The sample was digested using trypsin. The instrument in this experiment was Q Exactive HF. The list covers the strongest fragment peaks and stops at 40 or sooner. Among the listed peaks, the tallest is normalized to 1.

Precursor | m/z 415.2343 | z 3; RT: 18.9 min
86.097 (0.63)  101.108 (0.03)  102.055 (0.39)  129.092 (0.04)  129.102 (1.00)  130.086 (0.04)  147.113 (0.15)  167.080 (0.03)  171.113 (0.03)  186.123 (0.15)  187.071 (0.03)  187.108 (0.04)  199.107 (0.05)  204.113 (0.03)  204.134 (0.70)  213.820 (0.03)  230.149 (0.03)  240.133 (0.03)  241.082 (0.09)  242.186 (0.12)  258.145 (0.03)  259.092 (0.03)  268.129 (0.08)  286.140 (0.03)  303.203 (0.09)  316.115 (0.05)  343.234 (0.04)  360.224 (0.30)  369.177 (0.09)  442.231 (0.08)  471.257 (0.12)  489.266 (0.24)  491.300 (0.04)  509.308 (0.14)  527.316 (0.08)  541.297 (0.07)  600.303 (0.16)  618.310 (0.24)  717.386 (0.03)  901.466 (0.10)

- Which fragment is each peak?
  y1 +K (147.113), y2 +G (204.134), y3 +V (303.203), y4 +G (360.224), y5 +E (489.266), y6 +E (618.310), y7 +V (717.386), y9 +PS (901.466), b2 +IK (242.186), b3 +T (343.234), b5 +PS (527.316), b9 2+ (471.257), y1-H2O (129.102), y1-NH3 (130.086), y2-H2O (186.123), y2-NH3 (187.108), y6-H2O (600.303), y9-H2O 2+ (442.231), b5-H2O (509.308), internal-TP-CO (171.113), internal-EG (187.071), internal-TP (199.107), internal-KT (230.149), internal-EE-H2O (241.082), internal-EE (259.092), internal-TPS-H2O (268.129), internal-TPS (286.140), internal-EEG (316.115), L/I immonium (86.097), K immonium (101.108), E immonium (102.055)

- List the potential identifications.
  IKTPSVEEGVGK
Conf.: 99%

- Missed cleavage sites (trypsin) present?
  1 missed: after K2.

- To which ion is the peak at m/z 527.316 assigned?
  The peak at m/z 527.316 is b5: the first 5 residues (IKTPS), charge 1+.

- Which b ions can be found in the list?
  b2, b3, b5 and b9.